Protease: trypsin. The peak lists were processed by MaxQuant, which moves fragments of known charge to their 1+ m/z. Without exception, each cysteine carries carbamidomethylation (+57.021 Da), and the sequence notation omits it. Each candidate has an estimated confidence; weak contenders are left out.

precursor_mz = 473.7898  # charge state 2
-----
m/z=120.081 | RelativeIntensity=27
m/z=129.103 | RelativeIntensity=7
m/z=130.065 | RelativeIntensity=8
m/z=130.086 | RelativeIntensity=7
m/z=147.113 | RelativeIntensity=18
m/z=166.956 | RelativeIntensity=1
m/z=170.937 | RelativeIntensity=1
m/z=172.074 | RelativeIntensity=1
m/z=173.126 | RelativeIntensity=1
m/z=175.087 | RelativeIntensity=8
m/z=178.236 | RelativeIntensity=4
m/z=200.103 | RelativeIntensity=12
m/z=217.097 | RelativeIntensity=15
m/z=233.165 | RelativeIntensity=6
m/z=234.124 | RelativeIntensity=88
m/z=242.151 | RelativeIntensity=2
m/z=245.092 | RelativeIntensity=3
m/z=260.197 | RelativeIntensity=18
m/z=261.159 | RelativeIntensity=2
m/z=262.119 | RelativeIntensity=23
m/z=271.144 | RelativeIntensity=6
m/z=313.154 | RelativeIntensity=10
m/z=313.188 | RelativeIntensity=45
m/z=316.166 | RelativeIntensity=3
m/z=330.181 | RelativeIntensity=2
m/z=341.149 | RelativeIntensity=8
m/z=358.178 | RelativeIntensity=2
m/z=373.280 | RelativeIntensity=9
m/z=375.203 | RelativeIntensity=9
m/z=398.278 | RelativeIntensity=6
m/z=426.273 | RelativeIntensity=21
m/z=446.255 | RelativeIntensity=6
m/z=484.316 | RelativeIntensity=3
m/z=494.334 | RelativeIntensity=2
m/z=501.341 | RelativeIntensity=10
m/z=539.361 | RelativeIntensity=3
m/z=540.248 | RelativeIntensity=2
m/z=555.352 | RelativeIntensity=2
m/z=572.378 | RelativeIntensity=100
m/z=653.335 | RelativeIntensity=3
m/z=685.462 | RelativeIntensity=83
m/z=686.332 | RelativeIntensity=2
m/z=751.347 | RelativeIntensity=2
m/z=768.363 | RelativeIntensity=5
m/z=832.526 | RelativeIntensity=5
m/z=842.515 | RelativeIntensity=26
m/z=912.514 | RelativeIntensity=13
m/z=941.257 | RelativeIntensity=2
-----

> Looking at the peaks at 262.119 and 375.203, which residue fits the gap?
The gap is 113.084, which matches leucine or isoleucine (L/I), residue mass 113.084.

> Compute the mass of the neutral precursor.
945.565 Da, found by subtracting 1.00728 from the m/z and multiplying the difference by 2.

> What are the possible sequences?
NFIAQLIK
Match confidence: 99%
Alternative assignments: none close

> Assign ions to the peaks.
120.081 [F immonium] | 129.103 [y1-H2O] | 130.086 [y1-NH3] | 147.113 [y1] | 200.103 [int(AQ)] | 233.165 [int(FI-CO)] | 234.124 [a2] | 242.151 [int(QL)] | 245.092 [b2-NH3] | 260.197 [y2] | 261.159 [int(FI)] | 262.119 [b2] | 313.188 [int(IAQ)] | 358.178 [b3-NH3] | 373.280 [y3] | 375.203 [b3] | 426.273 [int(IAQL)] | 484.316 [y4-NH3] | 501.341 [y4] | 555.352 [y5-NH3] | 572.378 [y5] | 685.462 [y6] | 832.526 [y7]

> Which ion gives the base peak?
mz=572.378; ion=y5; description=the last 5 residues (AQLIK), charge 1+

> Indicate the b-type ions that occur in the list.
b2 and b3.

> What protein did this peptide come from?
Rap1 GTPase-GDP dissociation stimulator 1-A (LOC113495325, A0A7E5VNE1, Trichoplusia ni), residues 564 to 571.

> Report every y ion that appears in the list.
y1, y2, y3, y4, y5, y6 and y7.